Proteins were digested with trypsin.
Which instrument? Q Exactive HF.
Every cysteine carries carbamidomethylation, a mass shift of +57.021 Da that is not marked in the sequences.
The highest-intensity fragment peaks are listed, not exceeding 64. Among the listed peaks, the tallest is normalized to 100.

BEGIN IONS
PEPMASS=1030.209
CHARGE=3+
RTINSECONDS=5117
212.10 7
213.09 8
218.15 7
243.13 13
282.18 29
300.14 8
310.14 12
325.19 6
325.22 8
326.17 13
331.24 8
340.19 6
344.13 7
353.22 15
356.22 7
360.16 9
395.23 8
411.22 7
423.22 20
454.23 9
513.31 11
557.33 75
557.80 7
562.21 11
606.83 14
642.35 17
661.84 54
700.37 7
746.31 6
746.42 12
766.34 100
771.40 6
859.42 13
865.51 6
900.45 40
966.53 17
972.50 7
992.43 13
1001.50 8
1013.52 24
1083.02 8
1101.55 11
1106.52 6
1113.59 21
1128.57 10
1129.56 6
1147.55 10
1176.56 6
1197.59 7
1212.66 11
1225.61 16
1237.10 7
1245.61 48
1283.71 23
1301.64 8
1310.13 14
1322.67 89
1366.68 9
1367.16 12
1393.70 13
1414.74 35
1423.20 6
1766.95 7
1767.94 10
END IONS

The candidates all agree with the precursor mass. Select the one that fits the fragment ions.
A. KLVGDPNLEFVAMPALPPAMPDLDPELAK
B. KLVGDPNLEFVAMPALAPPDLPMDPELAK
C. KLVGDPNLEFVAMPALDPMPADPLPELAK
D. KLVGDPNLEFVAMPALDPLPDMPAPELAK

Choose B, KLVGDPNLEFVAMPALAPPDLPMDPELAK.

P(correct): 0.99
Interpreted peaks: 212.10 internal PN, 213.09 internal DP, 218.15 y2, 243.13 internal LE, 282.18 internal PAL, 300.14 internal AMP, 310.14 internal PPD, 325.19 internal PNL, 326.17 internal PDL, 331.24 y3, 340.19 internal PEL, 344.13 internal PMD, 353.22 internal PALA, 411.22 internal PELA, 423.22 internal PPDL, 454.23 internal PNLE, 513.31 b5, 557.33 y5, 606.83 b11 2+, 642.35 b12 2+, 661.84 y12 2+, 700.37 internal PNLEFV, 900.45 y8, 966.53 b9, 1013.52 y9, 1113.59 b10, 1128.57 y10, 1212.66 b11, 1225.61 y11, 1283.71 b12, 1322.67 y12, 1393.70 y13, 1414.74 b13, 1766.95 b17, 1767.94 b17 13C